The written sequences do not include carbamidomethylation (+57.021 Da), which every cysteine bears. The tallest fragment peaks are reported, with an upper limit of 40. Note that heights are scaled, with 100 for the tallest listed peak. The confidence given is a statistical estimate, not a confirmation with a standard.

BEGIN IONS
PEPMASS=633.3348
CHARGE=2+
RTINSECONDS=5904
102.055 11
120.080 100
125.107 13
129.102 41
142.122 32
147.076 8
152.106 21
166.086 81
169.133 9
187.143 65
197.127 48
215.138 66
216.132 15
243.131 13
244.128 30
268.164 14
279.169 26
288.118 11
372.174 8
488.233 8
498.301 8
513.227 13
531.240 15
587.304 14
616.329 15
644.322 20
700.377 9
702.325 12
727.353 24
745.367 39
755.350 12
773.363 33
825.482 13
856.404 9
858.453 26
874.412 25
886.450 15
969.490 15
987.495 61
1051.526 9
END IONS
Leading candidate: LTADSKEIEIF, very strong, 99%
Modifications: none
Calculated monoisotopic mass: 1264.6551 Da
Matched intensity: 65%
Cleavages seen: 7 of 10
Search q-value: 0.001
Cleavage: one end was not made by the enzyme
Peak labels: 120.08 is immonium F | 166.09 is y1 | 215.14 is b2 | 187.14 is a2 | 987.50 is b9 | 197.13 is b2-H2O | 745.37 is b7 | 279.17 is y2 | 858.45 is b8 | 727.35 is b7-H2O | 969.49 is b9-H2O | 616.33 is b6 | 216.13 is int(SK) | 268.16 is b3-H2O | 243.13 is int(EI) | 102.06 is immonium E | 288.12 is int(TAD) | 1051.53 is y9 | 372.17 is int(EIE) | 488.23 is b5

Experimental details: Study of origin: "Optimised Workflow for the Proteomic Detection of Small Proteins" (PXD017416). Taxon: Bacillus subtilis subsp. subtilis str. 168. Conditions of this sample: strain: 168 trp+; material: cells (intracellular proteins); extract: Lys-C digest; method: Q Exactive, HCD. The method of fragmentation was HCD.